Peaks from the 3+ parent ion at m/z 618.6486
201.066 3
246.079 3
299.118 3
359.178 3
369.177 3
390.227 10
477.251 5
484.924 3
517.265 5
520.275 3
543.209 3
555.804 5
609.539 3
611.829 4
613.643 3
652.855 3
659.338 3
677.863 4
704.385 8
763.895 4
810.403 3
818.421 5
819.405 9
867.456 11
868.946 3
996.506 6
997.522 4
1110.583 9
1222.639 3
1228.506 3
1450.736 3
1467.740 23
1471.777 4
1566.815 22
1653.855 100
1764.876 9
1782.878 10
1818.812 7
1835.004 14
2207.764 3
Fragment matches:
390.227  y3
704.385  y6
867.456  y7
996.506  y8
1222.639  y10
611.829  y10++
1467.740  y12
1566.815  y13
1653.855  y14
1782.878  y15
1450.736  y12-NH3
818.421  y14-H2O++
1764.876  y15-H2O
369.177  b4-H2O
Proposed sequence: AESVNMILEYADKKDK 0.99
Modified residues: none
Formula: C80H132N20O28S
Precursor mass error: -0.1 ppm
Matched intensity: 66%
Observed mass: 1852.924 Da

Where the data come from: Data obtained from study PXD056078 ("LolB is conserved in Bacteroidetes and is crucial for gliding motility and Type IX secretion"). Source organism: Flavobacterium johnsoniae. Proteolytic enzyme: trypsin. The peptides were measured on timsTOF Pro.